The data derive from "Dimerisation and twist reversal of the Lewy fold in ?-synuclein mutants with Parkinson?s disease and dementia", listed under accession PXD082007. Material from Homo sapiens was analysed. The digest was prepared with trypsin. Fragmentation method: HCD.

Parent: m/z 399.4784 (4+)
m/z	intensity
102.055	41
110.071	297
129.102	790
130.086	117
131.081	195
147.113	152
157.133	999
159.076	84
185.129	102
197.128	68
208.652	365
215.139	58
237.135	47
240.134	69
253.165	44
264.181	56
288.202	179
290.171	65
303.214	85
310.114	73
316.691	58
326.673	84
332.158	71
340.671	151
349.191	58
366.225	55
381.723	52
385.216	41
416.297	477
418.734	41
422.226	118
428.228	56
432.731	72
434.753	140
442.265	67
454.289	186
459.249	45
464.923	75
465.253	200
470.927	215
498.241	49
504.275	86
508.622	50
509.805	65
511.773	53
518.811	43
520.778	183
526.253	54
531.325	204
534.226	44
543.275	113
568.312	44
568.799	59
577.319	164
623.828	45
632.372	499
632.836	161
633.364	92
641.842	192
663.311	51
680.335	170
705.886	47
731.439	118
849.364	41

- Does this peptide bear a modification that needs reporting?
  Yes. On the peptide: deamidation on N11.

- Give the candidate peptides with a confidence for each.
  1. AIKELGDHVTN(deam)LRK (confidence 99%)

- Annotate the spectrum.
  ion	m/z
Imm-E	102.055
Imm-H	110.071
y_1-H2O+	129.102
y_1-NH3+	130.086
y_1+	147.113
a_2+	157.133
b_2+	185.129
y_3++	208.652
internal HV	237.135
y_7+++	290.171
y_2+	303.214
internal GDH	310.114
y_5++	316.691
y_6++	366.225
y_10+++	385.216
y_3+	416.297
y_11+++	428.228
b_8++	432.731
y_7++	434.753
b_4+	442.265
y_12+++	470.927
y_13+++	508.622
y_9-H2O++	511.773
y_9++	520.778
y_4+	531.325
y_10-H2O++	568.312
y_10++	577.319
y_5+	632.372
y_11-H2O++	632.836
y_11++	641.842
y_12++	705.886
y_6+	731.439